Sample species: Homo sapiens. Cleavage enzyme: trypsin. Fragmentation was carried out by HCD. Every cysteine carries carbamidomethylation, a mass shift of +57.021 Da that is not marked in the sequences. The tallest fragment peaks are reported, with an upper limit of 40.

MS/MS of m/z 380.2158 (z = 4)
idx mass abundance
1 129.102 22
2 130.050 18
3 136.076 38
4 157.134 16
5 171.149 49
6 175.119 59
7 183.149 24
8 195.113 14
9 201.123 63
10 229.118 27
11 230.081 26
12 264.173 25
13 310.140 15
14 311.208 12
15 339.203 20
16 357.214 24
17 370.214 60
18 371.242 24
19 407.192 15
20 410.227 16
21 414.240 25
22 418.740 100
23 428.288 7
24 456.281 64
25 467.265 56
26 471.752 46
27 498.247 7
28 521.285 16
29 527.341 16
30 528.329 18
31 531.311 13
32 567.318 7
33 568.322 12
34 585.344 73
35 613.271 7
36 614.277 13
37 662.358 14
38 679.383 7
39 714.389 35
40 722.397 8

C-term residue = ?
Arginine (R)

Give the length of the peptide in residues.
A total of 13 residues.

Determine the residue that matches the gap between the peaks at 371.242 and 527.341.
The residue matching the gap of 156.099 is arginine (R), residue mass 156.101.

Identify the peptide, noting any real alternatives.
KVEVEPPPDRPVR [near certain]

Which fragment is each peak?
- y7(2+), 418.740
- b4, 456.281
- internal VE-CO, 201.123
- y6(2+), 370.214
- y1, 175.119
- y8(2+), 467.265
- internal VE, 229.118
- y4(2+), 264.173
- y3, 371.242
- b3, 357.214
- b3-H2O, 339.203
- y7-NH3(2+), 410.227
- y4, 527.341
- internal PPPD, 407.192
- internal PPD, 310.140
- internal PP, 195.113
- internal PPDRPV, 662.358
- y6-NH3, 722.397
- a4, 428.288
- b5-H2O, 567.318

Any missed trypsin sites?
1, namely after K1.

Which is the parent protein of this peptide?
Bromodomain-containing protein 9 (BRD9, Q9H8M2), residues 115 to 127.

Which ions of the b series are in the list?
b3 and b4.